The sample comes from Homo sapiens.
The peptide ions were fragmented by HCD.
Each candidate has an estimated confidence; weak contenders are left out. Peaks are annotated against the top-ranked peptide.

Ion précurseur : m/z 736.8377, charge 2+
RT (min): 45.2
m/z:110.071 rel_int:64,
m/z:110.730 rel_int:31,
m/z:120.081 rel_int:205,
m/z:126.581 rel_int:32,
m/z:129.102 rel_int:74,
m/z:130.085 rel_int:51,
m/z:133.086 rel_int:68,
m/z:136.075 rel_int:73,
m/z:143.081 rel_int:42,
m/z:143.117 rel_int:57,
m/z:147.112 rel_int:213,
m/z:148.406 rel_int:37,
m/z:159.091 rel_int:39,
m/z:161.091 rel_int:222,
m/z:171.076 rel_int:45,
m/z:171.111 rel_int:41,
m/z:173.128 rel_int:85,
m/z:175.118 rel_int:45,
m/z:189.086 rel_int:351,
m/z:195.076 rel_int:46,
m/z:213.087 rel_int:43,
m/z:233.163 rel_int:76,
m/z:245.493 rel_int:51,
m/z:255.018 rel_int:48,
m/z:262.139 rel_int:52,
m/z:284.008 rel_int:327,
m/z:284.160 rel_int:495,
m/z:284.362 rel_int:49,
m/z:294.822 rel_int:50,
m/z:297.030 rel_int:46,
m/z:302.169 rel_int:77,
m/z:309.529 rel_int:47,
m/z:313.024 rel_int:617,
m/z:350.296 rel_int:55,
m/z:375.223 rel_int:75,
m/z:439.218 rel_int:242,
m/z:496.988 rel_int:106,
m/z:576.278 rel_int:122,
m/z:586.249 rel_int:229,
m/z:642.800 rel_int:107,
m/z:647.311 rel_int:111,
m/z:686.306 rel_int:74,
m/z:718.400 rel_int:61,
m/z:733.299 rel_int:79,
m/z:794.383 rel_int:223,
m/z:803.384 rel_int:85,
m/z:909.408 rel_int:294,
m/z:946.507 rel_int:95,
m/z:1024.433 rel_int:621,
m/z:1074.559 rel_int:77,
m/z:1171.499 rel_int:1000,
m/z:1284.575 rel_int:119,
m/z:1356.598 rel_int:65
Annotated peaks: y9 = 1171.499, y8 = 1024.433, b3-18 = 284.160, b2 = 189.086, y7 = 909.408, y3 = 439.218, y9^2+ = 586.249, y6 = 794.383, a2 = 161.091, y1 = 147.112, immonium F = 120.081, y4 = 576.278, y10 = 1284.575, y5 = 647.311, y10^2+ = 642.800, b3 = 302.169, y1-18 = 129.102, y11^2+ = 686.306, immonium Y = 136.075, immonium H = 110.071, y1-17 = 130.085, b2-18 = 171.076
Hits:
#1 TSIFDDFAHYEK	very strong
Modified residues: none; Calculated monoisotopic mass: 1471.6620 Da; Precursor mass error: -0.8 ppm; Explained intensity: 66%; Precursor neutral mass: 1471.661 Da; Residues the ladder does not order: Y10-E11